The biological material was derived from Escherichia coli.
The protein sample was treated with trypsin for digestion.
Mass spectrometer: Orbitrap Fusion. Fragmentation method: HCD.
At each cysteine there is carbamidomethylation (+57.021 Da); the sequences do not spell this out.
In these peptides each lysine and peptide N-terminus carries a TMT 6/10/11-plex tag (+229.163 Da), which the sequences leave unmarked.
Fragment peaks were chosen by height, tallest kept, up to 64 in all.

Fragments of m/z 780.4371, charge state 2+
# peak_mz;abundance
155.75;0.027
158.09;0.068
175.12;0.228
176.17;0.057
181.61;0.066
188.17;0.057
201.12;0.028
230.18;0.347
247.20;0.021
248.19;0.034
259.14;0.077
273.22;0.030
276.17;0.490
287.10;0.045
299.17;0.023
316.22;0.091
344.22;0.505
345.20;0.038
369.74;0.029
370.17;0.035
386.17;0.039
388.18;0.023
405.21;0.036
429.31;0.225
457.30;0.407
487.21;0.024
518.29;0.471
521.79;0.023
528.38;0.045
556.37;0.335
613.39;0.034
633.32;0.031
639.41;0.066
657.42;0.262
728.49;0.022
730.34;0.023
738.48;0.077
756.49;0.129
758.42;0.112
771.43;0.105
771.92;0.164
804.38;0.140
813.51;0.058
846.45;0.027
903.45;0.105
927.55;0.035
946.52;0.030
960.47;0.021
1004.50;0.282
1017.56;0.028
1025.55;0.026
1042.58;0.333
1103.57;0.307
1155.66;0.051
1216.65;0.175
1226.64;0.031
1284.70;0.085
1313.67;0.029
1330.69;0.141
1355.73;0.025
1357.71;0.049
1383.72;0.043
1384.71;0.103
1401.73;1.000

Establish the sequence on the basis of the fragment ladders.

The precursor m/z of 780.4371 at charge 2+ translates to a neutral mass of 1558.860 Da.

We read the y series from the C-terminus, starting from water plus a proton (19.018):
y1 175.12: +156.10 = R
y2 276.17: +101.05 = T
y3 405.21: +129.04 = E
y4 518.29: +113.08 = L/I
y5 633.32: +115.03 = D
y7 804.38: +171.06 = a gap consistent with G + N
y8 903.45: +99.07 = V
y9 1004.50: +101.05 = T
y10 1103.57: +99.07 = V
y11 1216.65: +113.08 = L/I
Beyond the last y ion, up to the whole peptide (MH+): 343.22 = N with the terminal +229.16

Reading the b ions from the N-terminus, with a proton (1.007) as the start:
b1 344.22: +343.21 = N with the terminal +229.16
b2 457.30: +113.08 = L/I
b3 556.37: +99.07 = V
b4 657.42: +101.05 = T
b5 756.49: +99.07 = V
b6 813.51: +57.02 = G
b7 927.55: +114.04 = N
b8 1042.58: +115.03 = D
b9 1155.66: +113.08 = L/I
b10 1284.70: +129.04 = E
Final b -> MH+ less water: 257.16 = a gap consistent with R + T

Calculated mass 1558.852 Da; matched peptide NIVTVGNDIETR. The steps do not tell L from I, so the letters chosen there are not shown by the ladders.

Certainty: very strong
Peak identities:
| m/z | ion |
|---|---|
| 175.12 | y1+ |
| 276.17 | y2+ |
| 405.21 | y3+ |
| 518.29 | y4+ |
| 633.32 | y5+ |
| 804.38 | y7+ |
| 903.45 | y8+ |
| 1004.50 | y9+ |
| 1103.57 | y10+ |
| 1216.65 | y11+ |
| 344.22 | b1+ |
| 457.30 | b2+ |
| 556.37 | b3+ |
| 657.42 | b4+ |
| 756.49 | b5+ |
| 813.51 | b6+ |
| 927.55 | b7+ |
| 1042.58 | b8+ |
| 1155.66 | b9+ |
| 1284.70 | b10+ |
| 158.09 | y1-NH3+ |
| 259.14 | y2-NH3+ |
| 388.18 | y3-NH3+ |
| 730.34 | y6-NH3+ |
| 639.41 | b4-H2O+ |
| 738.48 | b5-H2O+ |
| 1025.55 | b8-NH3+ |
| 316.22 | a1+ |
| 429.31 | a2+ |
| 528.38 | a3+ |
| 728.49 | a5+ |
| 771.43 | precursor-H2O++ |
| 771.92 | precursor-NH3++ |
| 201.12 | int. VT |
| 287.10 | int. GND |
| 386.17 | int. VGND |